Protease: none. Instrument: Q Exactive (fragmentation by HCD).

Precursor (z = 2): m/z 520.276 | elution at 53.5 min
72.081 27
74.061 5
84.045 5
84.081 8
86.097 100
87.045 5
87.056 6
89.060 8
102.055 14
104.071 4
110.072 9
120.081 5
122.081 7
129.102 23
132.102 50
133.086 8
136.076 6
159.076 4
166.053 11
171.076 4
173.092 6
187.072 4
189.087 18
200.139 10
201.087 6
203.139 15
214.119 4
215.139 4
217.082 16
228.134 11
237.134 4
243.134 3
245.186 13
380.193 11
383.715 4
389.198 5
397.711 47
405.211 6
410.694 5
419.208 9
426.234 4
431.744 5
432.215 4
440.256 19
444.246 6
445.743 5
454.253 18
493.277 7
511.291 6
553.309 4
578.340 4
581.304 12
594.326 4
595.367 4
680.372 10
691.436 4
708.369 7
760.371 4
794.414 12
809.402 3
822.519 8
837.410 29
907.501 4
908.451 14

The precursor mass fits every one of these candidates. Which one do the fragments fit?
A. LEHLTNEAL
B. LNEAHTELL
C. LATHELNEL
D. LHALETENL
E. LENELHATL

A

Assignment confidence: 99%
Assignments: imm(L/I) 86.097, y1 132.102, b7 837.410, y2 203.139, imm(E) 102.055, b8 908.451, b3 380.193, imm(H) 110.072, b7^2 419.208, b6 708.369, b4 493.277, imm(N) 87.056, b7-NH3^2 410.694, imm(T) 74.061, imm(E-H2O) 84.045, a2 215.139, b5 594.326, b2 243.134
Another precursor seems to contribute: SEKVHVNLL, 2+, precursor 519.80. Ions: b2 217.082, y2 245.186, b4 444.246, b5 581.304, b6 680.372, b7 794.414, y7 822.519, b8 907.501